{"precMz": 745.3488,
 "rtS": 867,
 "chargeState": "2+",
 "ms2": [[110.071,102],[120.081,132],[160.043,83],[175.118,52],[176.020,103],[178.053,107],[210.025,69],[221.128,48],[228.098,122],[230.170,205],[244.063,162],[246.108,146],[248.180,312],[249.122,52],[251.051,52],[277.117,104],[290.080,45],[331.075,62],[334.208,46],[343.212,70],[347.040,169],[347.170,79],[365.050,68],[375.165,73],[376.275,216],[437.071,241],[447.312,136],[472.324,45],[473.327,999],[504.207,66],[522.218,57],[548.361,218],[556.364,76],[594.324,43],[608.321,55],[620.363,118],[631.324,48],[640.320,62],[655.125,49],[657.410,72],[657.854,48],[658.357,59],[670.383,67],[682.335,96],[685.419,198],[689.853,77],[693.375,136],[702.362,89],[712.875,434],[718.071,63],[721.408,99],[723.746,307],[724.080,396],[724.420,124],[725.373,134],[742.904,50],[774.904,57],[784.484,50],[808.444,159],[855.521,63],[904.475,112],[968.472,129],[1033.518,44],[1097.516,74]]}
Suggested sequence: SGTFEC[Carbamidomethyl]STM[Oxidation]PK[TMT6plex] - 99%
Elemental formula: C59[13C]4H101N14[15N]O22S2; Theoretical neutral mass: 1488.6792 Da; Matched intensity: 36%; Cleavages seen: 8 of 10; Taxon: Oceanidesulfovibrio marinus; Neutral mass: 1488.683 Da
Annotation: imm. F (120.08), b3-H2O (228.10), tag ion (230.17), b3 (246.11), b4-H2O (375.17), y1 (376.28), y2 (473.33), b5-H2O (504.21), b5 (522.22), y3-CH4SO (556.36), y3 (620.36), y4-CH4SO (657.41), y4 (721.41), y5 (808.44), y6-CH4SO (904.48), y6 (968.47), y7-CH4SO (1033.52), y7 (1097.52)

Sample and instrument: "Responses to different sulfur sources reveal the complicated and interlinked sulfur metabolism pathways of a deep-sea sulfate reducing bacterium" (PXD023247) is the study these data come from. Sample source (organism): Oceanidesulfovibrio marinus. The sample: run type: fraction series; strain: CS1; material: cells. The proteins had been digested by trypsin. Mass spectrometer Q Exactive Plus, fragmentation HCD.